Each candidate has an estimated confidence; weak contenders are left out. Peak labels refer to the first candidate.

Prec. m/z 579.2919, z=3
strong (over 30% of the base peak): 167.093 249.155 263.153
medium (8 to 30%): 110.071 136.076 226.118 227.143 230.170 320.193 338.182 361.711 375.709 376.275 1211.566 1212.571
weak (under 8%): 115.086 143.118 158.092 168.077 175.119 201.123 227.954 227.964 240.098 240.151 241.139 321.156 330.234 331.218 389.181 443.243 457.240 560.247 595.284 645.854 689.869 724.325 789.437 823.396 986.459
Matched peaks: H immonium = 110.071 | Y immonium = 136.076 | y1-17 = 158.092 | y1 = 175.119 | tag ion = 230.170 | b2^2+ = 263.153 | y2-17 = 321.156 | b1 = 331.218 | y2 = 338.182 | b4^2+ = 375.709 | internal PQY = 389.181 | b5^2+ = 457.240 | y4 = 595.284 | y5 = 724.325 | y6 = 823.396 | y7 = 986.459 | y9 = 1211.566 | y9 isotope = 1212.571
Putative peptide: [+229.1629]-TH[+57.0215]PQYVEQEYR (90%)
Modifications: a TMT 6/10/11-plex tag on the N-terminus and carbamidomethylation on H2 | Backbone bonds with an ion: 8 of 10 | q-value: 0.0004 | Measured neutral mass: 1734.854 Da | Order not shown by the fragments: P3-Q4, Q8-E9

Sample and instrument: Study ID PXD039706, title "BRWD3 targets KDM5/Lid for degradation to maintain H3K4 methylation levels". This one is from Drosophila melanogaster. The sample: material: embryos; time: 18-24 h after egg laying; extract: anti-HA immunoprecipitation; mixed conditions: BRWD3-HA IP and Oregon-R control IP, 3 replicates each. Digestion of the proteins employed trypsin. The instrument was Orbitrap Fusion, and the fragmentation method was HCD.